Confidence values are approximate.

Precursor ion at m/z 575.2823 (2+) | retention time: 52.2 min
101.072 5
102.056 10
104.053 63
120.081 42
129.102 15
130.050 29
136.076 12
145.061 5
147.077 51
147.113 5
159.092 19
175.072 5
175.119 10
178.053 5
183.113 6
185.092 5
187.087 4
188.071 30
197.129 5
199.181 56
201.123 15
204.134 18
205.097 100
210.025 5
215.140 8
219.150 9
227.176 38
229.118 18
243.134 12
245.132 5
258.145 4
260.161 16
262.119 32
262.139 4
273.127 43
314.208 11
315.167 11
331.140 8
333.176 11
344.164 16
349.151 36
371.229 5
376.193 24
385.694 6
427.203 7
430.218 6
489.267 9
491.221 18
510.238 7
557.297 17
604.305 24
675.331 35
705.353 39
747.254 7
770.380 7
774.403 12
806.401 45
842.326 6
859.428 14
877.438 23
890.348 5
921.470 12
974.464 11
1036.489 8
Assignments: 104.05: M immonium, 175.12: y_1, 245.13: a_2, 273.13: b_2, 344.16: b_3, 376.19: y_3, 427.20: b_4-H2O, 430.22: y_8-H2O²⁺, 491.22: y_4, 604.31: y_5, 705.35: y_6, 806.40: y_7, 859.43: y_8-H2O, 877.44: y_8
Hits:
#1 [Formyl]-IMATTIDNSR [80%]

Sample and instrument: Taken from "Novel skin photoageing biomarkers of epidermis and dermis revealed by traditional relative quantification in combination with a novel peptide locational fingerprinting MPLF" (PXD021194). The analysed material came from Homo sapiens. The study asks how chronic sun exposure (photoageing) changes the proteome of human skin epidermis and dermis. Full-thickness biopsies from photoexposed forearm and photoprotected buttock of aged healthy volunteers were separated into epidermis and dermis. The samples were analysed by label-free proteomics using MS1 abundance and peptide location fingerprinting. Sample details: material: skin epidermis. For digestion, trypsin was used. Acquisition: HCD on Q Exactive.